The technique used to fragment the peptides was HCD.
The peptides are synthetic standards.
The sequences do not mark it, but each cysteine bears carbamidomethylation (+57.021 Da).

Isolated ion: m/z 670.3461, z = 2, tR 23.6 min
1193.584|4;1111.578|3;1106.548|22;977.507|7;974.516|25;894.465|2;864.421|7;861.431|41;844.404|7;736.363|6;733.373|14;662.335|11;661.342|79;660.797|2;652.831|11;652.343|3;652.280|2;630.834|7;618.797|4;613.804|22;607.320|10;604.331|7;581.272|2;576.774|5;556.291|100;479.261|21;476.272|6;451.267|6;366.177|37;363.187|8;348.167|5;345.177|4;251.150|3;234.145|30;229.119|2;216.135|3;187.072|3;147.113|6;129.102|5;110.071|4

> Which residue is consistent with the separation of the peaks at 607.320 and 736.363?
Measured gap 129.043 versus residue mass 129.043: a match to glutamate (E).

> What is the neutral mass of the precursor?
1338.678 Da, where the mass equals 2 times (m/z − 1.00728).

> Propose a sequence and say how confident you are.
LDHIQEQLESK (near certain)

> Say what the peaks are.
110.071 = imm(H), 129.102 = y1-18, 147.113 = y1, 216.135 = y2-18, 229.119 = b2, 234.145 = y2, 251.150 = HI internal, 345.177 = y3-18, 348.167 = b3-18, 363.187 = y3, 366.177 = b3, 451.267 = a4, 476.272 = y4, 479.261 = b4, 556.291 = y9^2, 604.331 = y5, 607.320 = b5, 613.804 = y10^2, 661.342 = parent-18^2, 733.373 = y6, 736.363 = b6, 844.404 = y7-17, 861.431 = y7, 864.421 = b7, 974.516 = y8, 977.507 = b8, 1106.548 = b9, 1111.578 = y9, 1193.584 = b10

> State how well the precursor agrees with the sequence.
The calculated m/z equals 670.3462; accordingly, the error equals -0.2 ppm.

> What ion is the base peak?
The peak at m/z 556.291 comes from y9^2, that is, the last 9 residues (HIQEQLESK), charge 2+.